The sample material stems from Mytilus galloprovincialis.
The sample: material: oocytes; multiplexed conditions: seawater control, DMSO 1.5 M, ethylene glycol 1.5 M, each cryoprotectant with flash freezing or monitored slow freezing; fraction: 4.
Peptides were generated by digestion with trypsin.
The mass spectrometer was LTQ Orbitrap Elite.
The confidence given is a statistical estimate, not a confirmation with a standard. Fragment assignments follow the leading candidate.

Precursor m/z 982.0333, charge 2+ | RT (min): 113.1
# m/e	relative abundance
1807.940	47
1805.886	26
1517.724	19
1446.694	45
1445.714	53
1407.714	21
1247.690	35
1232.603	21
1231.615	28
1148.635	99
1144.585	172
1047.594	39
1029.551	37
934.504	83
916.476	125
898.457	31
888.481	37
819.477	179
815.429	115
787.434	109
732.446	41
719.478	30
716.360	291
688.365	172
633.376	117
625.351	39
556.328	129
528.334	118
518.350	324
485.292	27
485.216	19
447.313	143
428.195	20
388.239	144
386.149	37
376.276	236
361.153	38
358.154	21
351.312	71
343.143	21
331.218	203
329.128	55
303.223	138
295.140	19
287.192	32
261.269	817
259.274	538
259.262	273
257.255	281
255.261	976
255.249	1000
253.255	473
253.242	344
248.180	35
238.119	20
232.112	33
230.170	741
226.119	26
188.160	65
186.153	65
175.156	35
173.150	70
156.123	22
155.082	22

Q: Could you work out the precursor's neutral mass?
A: The calculation (m/z − 1.00728) × 2 returns 1962.052 Da.

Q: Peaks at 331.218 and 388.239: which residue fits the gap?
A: A residue mass of 57.021, that of glycine (G), matches the observed gap of 57.021.

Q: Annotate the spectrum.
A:
- 376.276: y1
- 447.313: y2
- 518.350: y3
- 633.376: y4
- 732.446: y5
- 819.477: y6
- 934.504: y7
- 1047.594: y8
- 1148.635: y9
- 331.218: b1
- 388.239: b2
- 485.292: b3
- 556.328: b4
- 716.360: b5
- 815.429: b6
- 916.476: b7
- 1029.551: b8
- 1144.585: b9
- 1231.615: b10
- 1445.714: b12
- 898.457: b7-H2O
- 303.223: a1
- 528.334: a4
- 688.365: a5
- 787.434: a6
- 888.481: a7
- 226.119: internal GPA
- 329.128: internal PAC(cam)
- 343.143: internal C(cam)VT-H2O
- 361.153: internal C(cam)VT
- 386.149: internal GPAC(cam)
- 428.195: internal PAC(cam)V
- 230.170: tag ion

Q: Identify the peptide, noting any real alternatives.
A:
* (tmt)-TGPAC(cam)VTLDSVDAAK(tmt) (0.99)

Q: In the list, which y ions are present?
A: y1, y2, y3, y4, y5, y6, y7, y8 and y9.

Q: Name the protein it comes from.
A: Protein disulfide-isomerase (MGAL_10B011470, A0A8B6EJ02), residues 129 to 143; it is shared, with other genes numbering 1.

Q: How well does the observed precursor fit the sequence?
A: Referenced to the computed m/z of 982.0322, the error is +1.2 ppm.

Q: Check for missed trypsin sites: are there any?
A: The peptide contains none.